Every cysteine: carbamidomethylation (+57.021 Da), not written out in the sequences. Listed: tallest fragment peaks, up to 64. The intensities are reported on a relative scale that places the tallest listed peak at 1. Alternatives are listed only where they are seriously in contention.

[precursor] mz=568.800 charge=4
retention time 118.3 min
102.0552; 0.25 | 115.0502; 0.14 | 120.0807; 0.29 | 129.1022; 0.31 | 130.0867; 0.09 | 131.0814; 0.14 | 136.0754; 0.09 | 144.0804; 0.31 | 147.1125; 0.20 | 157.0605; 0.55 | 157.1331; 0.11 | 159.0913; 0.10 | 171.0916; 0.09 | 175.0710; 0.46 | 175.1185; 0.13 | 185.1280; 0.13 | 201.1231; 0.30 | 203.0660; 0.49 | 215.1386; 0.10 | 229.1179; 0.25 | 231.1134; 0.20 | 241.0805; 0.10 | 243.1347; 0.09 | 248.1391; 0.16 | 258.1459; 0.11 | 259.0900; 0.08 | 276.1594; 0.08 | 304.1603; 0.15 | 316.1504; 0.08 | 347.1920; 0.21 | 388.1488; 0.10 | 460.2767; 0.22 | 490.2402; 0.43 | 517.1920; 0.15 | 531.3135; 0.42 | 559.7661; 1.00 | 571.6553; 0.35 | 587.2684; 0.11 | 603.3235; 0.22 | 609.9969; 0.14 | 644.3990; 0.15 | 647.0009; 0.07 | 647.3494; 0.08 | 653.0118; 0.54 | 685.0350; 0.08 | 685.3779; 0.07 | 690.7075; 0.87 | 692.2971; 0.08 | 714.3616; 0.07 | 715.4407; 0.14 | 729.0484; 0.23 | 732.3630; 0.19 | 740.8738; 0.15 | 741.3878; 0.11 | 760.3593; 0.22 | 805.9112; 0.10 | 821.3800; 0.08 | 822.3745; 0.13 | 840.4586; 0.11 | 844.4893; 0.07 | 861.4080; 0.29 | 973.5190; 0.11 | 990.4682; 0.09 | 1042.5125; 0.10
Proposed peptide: SDLEDQRVVKEEEAIALAEK
Est. probability: 99%
Mods: none
Intensity explained: 42%
Protein: Ras-related protein Rab-27A (RAB27A, P51159)
Protein positions: 135-154
Protein's organism: Homo sapiens
Stretches of unproven order: Q6-V9, K10-E11, A18-E19
Interpreted peaks:
102.0552; 0.25 Imm-E | 115.0502; 0.14 none | 120.0807; 0.29 none | 129.1022; 0.31 y1-H2O | 130.0867; 0.09 y1-NH3 | 131.0814; 0.14 none | 136.0754; 0.09 none | 144.0804; 0.31 none | 147.1125; 0.20 y1 | 157.0605; 0.55 none | 157.1331; 0.11 none | 159.0913; 0.10 none | 171.0916; 0.09 none | 175.0710; 0.46 a2 | 175.1185; 0.13 none | 185.1280; 0.13 none | 201.1231; 0.30 none | 203.0660; 0.49 b2 | 215.1386; 0.10 none | 229.1179; 0.25 none | 231.1134; 0.20 none | 241.0805; 0.10 none | 243.1347; 0.09 none | 248.1391; 0.16 none | 258.1459; 0.11 y2-H2O | 259.0900; 0.08 none | 276.1594; 0.08 none | 304.1603; 0.15 none | 316.1504; 0.08 b3 | 347.1920; 0.21 y3 | 388.1488; 0.10 none | 460.2767; 0.22 y4 | 490.2402; 0.43 none | 517.1920; 0.15 none | 531.3135; 0.42 y5 | 559.7661; 1.00 none | 571.6553; 0.35 y15+++ | 587.2684; 0.11 none | 603.3235; 0.22 none | 609.9969; 0.14 y16+++ | 644.3990; 0.15 y6 | 647.0009; 0.07 none | 647.3494; 0.08 none | 653.0118; 0.54 y17+++ | 685.0350; 0.08 none | 685.3779; 0.07 none | 690.7075; 0.87 y18+++ | 692.2971; 0.08 none | 714.3616; 0.07 none | 715.4407; 0.14 y7 | 729.0484; 0.23 y19+++ | 732.3630; 0.19 none | 740.8738; 0.15 none | 741.3878; 0.11 none | 760.3593; 0.22 none | 805.9112; 0.10 none | 821.3800; 0.08 none | 822.3745; 0.13 none | 840.4586; 0.11 none | 844.4893; 0.07 none | 861.4080; 0.29 none | 973.5190; 0.11 y9 | 990.4682; 0.09 none | 1042.5125; 0.10 b9

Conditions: Species of origin: Homo sapiens. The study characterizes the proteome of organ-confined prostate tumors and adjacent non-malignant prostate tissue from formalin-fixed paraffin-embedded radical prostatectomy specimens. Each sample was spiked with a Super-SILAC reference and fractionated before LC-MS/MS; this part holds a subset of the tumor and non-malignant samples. Sample conditions: material: prostate tissue (FFPE radical prostatectomy); extract: whole cell protein extract, SAX fractionated; method: Super-SILAC spike-in reference, Q Exactive. Proteins were cut into peptides with trypsin. Fragmented using HCD.